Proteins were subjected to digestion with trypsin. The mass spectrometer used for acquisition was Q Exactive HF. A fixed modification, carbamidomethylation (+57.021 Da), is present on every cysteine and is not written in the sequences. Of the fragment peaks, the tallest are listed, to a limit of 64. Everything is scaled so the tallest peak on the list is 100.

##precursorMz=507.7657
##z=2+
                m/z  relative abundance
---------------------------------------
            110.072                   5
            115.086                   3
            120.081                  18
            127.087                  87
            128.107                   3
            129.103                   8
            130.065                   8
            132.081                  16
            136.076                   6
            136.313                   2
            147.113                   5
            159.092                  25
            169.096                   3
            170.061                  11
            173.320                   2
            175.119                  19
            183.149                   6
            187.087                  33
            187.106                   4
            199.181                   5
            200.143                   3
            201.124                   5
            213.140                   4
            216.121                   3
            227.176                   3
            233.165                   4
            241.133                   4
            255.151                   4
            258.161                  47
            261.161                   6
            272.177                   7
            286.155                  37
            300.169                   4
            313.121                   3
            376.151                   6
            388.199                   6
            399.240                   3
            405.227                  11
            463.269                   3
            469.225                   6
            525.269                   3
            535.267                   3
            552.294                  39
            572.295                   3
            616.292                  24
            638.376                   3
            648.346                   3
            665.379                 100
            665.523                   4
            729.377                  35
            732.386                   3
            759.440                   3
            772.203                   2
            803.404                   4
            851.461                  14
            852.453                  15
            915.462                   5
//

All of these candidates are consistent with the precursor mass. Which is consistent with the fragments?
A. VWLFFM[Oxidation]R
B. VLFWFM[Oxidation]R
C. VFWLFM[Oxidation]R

Answer A: VWLFFM[Oxidation]R.

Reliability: confident
Interpreted peaks: imm F = 120.081, imm W = 159.092, y1+ = 175.119, a2+ = 258.161, b2+ = 286.155, b3+ = 399.240, y3-CH4SO+ = 405.227, y3+ = 469.225, y4-CH4SO+ = 552.294, y4+ = 616.292, y5-CH4SO+ = 665.379, y5+ = 729.377, y6-CH4SO+ = 851.461, y6+ = 915.462